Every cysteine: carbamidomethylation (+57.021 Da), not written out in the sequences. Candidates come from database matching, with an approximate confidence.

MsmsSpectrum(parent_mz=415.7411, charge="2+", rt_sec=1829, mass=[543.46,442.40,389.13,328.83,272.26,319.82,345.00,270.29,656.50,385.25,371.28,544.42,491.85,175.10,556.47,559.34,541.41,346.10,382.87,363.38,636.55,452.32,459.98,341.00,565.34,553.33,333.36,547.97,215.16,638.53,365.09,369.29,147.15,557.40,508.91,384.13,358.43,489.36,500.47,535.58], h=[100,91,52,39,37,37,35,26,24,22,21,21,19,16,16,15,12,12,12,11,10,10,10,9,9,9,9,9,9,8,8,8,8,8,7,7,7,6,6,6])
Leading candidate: SSLTGIPR, 99%
Mods: none
Chemical formula: C35H63N11O12
Monoisotopic mass: 829.4658 Da
Intensity explained: 63%
Cleavages seen: 5 of 7
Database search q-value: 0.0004
Observed mass: 829.468 Da
Fragment annotation: 147.15: a2 | 175.10: b2 or y1 | 270.29: b3-H2O | 272.26: y2 | 328.83: y6++ | 371.28: b4-H2O | 385.25: y3 | 389.13: b4 | 442.40: y4 | 541.41: b6-H2O | 543.46: y5 | 544.42: y5 13C | 559.34: b6 | 638.53: b7-H2O or y6-H2O | 656.50: y6 or b7

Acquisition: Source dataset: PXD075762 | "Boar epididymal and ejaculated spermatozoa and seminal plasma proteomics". Taxonomy: Sus scrofa domesticus. SDS protein extraction, SDS-PAGE (4-20%) cut into 20 bands, in-gel digestion, C18 zip-tip cleanup; nanoLC (PepMap C18 50 cm, 90 min gradient) on LTQ Orbitrap Velos, positive DDA top-20 CID. Sample conditions: strain: Pietrain; material: ejaculated spermatozoa; health: mature fertile; fraction: gel band 3; extract: SDS extraction, SDS-PAGE in-gel tryptic digest. Enzymatic digestion was performed using trypsin. The fragmentation method was CID, and the measurements were made on LTQ Orbitrap Velos. Low-resolution MS/MS; allow 0.5 m/z on fragment masses.